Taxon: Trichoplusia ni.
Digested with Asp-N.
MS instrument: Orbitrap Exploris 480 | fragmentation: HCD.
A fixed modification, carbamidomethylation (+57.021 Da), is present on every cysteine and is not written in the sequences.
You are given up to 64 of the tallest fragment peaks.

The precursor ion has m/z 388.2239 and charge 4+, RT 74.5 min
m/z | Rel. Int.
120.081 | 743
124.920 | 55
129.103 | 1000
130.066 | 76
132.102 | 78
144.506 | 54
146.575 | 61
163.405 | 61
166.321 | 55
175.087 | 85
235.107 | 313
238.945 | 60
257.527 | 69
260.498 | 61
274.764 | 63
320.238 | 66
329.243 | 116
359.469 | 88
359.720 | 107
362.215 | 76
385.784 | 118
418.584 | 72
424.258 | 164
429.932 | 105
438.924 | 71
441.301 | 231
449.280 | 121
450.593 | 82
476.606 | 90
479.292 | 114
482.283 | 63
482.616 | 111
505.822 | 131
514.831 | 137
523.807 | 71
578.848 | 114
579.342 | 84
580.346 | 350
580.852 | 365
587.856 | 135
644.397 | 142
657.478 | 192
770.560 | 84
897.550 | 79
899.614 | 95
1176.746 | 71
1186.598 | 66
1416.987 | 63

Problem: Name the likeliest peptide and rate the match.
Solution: DFKMEEIKRLKL
Estimated probability: 99%

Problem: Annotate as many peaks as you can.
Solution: 120.08 [Imm-F], 580.85 [y9++ 13C], 580.35 [y9++], 235.11 [a2], 441.30 [y7-H2O++], 657.48 [y5], 644.40 [y10++], 514.83 [y8++], 505.82 [y8-H2O++], 385.78 [y6++], 329.24 [y5++], 359.72 [y11++++ 13C], 429.93 [y10+++], 899.61 [y7], 359.47 [y11++++], 770.56 [y6], 132.10 [y1], 257.53 [y6+++]